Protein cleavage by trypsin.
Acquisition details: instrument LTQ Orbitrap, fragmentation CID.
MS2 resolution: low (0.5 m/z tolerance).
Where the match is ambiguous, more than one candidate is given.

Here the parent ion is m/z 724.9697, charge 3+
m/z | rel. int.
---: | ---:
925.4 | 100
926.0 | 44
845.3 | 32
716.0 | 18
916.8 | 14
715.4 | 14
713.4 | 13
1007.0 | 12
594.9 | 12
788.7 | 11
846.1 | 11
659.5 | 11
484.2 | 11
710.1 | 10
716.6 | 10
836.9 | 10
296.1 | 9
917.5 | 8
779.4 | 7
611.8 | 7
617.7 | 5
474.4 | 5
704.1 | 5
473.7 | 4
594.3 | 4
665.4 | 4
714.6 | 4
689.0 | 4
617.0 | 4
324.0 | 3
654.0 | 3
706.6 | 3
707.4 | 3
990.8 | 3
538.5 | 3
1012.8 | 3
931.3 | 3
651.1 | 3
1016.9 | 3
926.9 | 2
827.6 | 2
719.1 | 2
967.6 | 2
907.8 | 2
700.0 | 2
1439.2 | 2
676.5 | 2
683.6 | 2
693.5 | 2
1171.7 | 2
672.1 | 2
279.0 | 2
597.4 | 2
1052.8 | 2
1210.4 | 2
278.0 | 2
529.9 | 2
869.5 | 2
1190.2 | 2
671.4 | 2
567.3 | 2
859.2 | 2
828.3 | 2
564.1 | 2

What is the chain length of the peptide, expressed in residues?
Its length is 16 residues.

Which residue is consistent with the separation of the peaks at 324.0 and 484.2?
With a residue mass of 160.0, cysteine (C) with carbamidomethylation matches the gap of 160.2.

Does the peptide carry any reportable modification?
Yes. Modification(s): carbamidomethylation on C1 and carbamidomethylation on C3.

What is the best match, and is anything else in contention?
C[+57.0215]YC[+57.0215]NEEELETEREQQR
Confidence: high, 99%

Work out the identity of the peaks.
473.7,y7 2+
538.5,y8 2+ +E
594.9,y9 2+ +L
659.5,y10 2+ +E
788.7,y12 2+ +EE
925.4,y14 2+ +C[+57.0215]N
1007.0,y15 2+ +Y
324.0,b2 +C[+57.0215]Y
484.2,b3 +C[+57.0215]
779.4,y12-H2O 2+
710.1,b5-NH3
990.8,b15-H2O 2+
296.1,a2
845.3,y6 or y13 2+
916.8,y14-NH3 2+ or y14-H2O 2+
719.1,p-H2O 3+